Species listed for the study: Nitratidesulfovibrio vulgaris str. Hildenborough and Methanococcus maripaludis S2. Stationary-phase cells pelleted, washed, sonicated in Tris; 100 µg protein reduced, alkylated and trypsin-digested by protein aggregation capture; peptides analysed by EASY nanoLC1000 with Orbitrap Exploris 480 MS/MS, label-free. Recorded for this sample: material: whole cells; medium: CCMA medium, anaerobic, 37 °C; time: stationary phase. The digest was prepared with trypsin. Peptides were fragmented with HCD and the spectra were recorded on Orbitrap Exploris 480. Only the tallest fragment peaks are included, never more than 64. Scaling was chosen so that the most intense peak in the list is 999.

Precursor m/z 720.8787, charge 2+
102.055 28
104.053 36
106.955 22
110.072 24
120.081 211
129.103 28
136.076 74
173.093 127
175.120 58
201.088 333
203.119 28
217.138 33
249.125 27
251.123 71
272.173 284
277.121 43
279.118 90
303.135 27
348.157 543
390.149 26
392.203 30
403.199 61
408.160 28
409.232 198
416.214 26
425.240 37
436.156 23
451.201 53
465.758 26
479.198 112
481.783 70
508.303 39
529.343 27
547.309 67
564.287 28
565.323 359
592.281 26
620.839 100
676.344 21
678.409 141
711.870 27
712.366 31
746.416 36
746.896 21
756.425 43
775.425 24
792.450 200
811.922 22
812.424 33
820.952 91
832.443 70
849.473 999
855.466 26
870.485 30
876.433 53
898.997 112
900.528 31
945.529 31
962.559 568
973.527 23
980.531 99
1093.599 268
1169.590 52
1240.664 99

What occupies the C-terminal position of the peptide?
R (arginine).

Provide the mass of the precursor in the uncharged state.
The m/z less the proton mass (1.00728), all multiplied by 2, is 1439.743 Da.

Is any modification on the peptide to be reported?
No, none.

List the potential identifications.
AEFMLGNIGVHPR (99%)

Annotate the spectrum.
- y1, 175.120
- y2, 272.173
- y3, 409.232
- y4, 508.303
- y5, 565.323
- y6, 678.409
- y7, 792.450
- y8, 849.473
- y8 2+, 425.240
- y9, 962.559
- y9 2+, 481.783
- y10, 1093.599
- y10 2+, 547.309
- y11, 1240.664
- y11 2+, 620.839
- b2, 201.088
- b3, 348.157
- b4, 479.198
- b5, 592.281
- b8, 876.433
- b11, 1169.590
- y3-NH3, 392.203
- y7-NH3, 775.425
- y8-NH3, 832.443
- y9-NH3, 945.529
- a2, 173.093
- a4, 451.201
- a5, 564.287
- p-H2O 2+, 711.870
- p-NH3 2+, 712.366
- internal EF-CO, 249.125
- internal FM-CO, 251.123
- internal EF, 277.121
- internal FM, 279.118
- internal EFM-H2O, 390.149
- internal EFM, 408.160
- immonium E, 102.055
- immonium M, 104.053
- immonium H, 110.072
- immonium F, 120.081